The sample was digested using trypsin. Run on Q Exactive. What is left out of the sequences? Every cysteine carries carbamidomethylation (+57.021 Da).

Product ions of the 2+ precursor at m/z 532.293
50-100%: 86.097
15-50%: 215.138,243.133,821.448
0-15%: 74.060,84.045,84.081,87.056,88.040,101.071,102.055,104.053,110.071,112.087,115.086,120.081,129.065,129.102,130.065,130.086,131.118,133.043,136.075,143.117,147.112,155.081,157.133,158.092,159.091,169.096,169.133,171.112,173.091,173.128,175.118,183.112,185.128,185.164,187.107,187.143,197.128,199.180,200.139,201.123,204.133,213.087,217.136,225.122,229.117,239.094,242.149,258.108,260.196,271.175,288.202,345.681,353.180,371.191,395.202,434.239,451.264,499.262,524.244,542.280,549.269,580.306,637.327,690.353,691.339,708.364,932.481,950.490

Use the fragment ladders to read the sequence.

The neutral mass is 1062.571 Da for the 2+ precursor at m/z 532.293.

Take water plus a proton (19.018) as the start and read the y series from the C-terminus:
y1 175.118: +156.100 = R
y2 288.202: +113.084 = L/I
y3 451.264: +163.062 = Y
y4 580.306: +129.042 = E
y5 708.364: +128.058 = Q
y6 821.448: +113.084 = L/I
y7 950.490: +129.042 = E
MH+ minus the last y ion: 113.09 = L/I

Peptide matched to the spectrum: LELQEYLR, computed mass 1062.571 Da. The steps do not tell L from I, so the letters chosen there are not shown by the ladders.

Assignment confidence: near certain, 99%
Peak assignments: 175.118 is y1; 288.202 is y2; 451.264 is y3; 580.306 is y4; 708.364 is y5; 821.448 is y6; 950.490 is y7; 243.133 is b2; 158.092 is y1-NH3; 271.175 is y2-NH3; 434.239 is y3-NH3; 690.353 is y5-H2O; 691.339 is y5-NH3; 345.681 is y5-H2O++; 932.481 is y7-H2O; 225.122 is b2-H2O; 215.138 is a2; 242.149 is internal LQ; 258.108 is internal QE; 353.180 is internal ELQ-H2O; 371.191 is internal ELQ; 84.045 is imm. E-H2O; 86.097 is imm. L/I; 101.071 is imm. Q; 102.055 is imm. E; 112.087 is imm. R-NH3; 136.075 is imm. Y